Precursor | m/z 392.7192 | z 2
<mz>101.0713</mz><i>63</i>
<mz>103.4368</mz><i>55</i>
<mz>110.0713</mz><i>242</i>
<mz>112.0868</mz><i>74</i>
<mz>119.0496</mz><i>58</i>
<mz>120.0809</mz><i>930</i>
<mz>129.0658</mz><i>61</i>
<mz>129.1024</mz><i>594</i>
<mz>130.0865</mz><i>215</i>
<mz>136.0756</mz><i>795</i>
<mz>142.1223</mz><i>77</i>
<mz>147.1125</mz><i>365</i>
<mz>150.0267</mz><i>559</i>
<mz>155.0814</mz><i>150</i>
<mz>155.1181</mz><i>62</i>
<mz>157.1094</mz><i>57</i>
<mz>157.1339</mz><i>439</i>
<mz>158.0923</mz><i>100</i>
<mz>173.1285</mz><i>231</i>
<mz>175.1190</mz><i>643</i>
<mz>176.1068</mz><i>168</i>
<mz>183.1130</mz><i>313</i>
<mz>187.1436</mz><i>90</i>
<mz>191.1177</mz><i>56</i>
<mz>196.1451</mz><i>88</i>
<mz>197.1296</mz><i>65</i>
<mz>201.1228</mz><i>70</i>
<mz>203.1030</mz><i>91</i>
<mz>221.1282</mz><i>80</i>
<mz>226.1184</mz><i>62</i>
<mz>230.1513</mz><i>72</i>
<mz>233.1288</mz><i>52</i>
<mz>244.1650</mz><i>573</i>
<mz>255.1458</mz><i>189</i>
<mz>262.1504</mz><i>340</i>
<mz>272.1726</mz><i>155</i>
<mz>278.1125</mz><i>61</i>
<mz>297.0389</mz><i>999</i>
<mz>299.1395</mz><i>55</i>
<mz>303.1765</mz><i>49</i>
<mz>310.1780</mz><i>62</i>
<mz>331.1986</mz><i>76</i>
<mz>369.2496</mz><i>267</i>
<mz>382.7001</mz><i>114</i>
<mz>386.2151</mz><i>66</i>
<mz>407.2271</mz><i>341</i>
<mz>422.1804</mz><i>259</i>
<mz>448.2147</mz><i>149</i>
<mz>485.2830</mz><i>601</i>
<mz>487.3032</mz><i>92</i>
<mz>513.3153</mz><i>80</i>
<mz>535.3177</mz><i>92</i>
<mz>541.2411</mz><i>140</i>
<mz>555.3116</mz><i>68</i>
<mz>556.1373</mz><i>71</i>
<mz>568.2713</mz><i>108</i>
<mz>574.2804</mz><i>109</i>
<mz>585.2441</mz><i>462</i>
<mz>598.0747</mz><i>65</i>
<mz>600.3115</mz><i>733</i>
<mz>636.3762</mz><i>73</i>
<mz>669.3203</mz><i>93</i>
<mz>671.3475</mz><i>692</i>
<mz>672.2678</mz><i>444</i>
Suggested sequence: IADVNPR (near certain)
Modifications: none | Chemical formula: C33H57N11O11 | Error: -0.1 ppm | Backbone bonds with an ion: 6 of 6 | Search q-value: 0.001 | Protein: Calcium-transporting ATPase (SERCA, A0A0B4LGB7) | Protein positions: 991-997 | Organism: Drosophila melanogaster | Precursor neutral mass: 783.424 Da | Order taken from the database: none
Peaks accounted for: 112.09 imm. R-NH3; 157.11 y1-H2O; 157.13 a2; 158.09 y1-NH3; 175.12 y1; 255.15 y2-NH3; 272.17 y2; 386.22 y3; 485.28 y4; 600.31 y5; 671.35 y6

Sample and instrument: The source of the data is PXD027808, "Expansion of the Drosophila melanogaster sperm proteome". Species sampled: Drosophila melanogaster. Conditions of this sample: strain: w1118; material: sperm from seminal vesicles; time: 7 days old; medium: cornmeal medium. Enzyme: trypsin. The mass spectrometer used for acquisition was Q Exactive.